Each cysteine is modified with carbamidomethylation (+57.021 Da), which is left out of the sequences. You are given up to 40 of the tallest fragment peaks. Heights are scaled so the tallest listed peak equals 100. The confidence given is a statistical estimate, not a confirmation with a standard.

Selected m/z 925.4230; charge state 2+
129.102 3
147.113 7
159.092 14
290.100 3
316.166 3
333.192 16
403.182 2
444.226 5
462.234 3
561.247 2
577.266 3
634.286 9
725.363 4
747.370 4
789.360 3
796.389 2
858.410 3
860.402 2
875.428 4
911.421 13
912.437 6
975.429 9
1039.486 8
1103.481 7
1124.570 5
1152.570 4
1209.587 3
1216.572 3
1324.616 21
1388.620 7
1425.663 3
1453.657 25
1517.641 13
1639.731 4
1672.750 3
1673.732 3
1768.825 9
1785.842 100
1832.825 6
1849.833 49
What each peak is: 1453.657 [b14-CH4SO], 1324.616 [b13-CH4SO], 333.192 [y2], 159.092 [imm W], 911.421 [b9-CH4SO], 1517.641 [b14], 975.429 [b9], 634.286 [y5], 1039.486 [b10-CH4SO], 147.113 [y1], 1388.620 [b13], 1103.481 [b10], 444.226 [y3-H2O], 725.363 [b7-CH4SO], 747.370 [y6], 1152.570 [b11-CH4SO], 875.428 [y7], 577.266 [y4], 462.234 [y3], 789.360 [b7], 1216.572 [b11], 316.166 [y2-NH3], 1209.587 [b12-CH4SO], 129.102 [y1-H2O], 858.410 [y7-NH3], 860.402 [b8], 561.247 [b5]
ID: RM(ox)GAEVEADQLGDEWK 99%
Modifications: oxidation on M2; Chemical formula: C77H120N22O29S; Backbone bonds with an ion: 10 of 15; Observed mass: 1848.831 Da

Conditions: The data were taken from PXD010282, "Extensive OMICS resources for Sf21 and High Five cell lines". Species listed for the study: Spodoptera frugiperda and Trichoplusia ni. Recorded for this sample: strain: High Five; material: cells; extract: tryptic peptides, high pH reversed-phase prefractionated; method: MaxQuant Andromeda peak list, HCD FTMS. The enzyme used for digestion was trypsin. Fragment peaks have been charge-reduced to 1+ wherever their charge could be determined.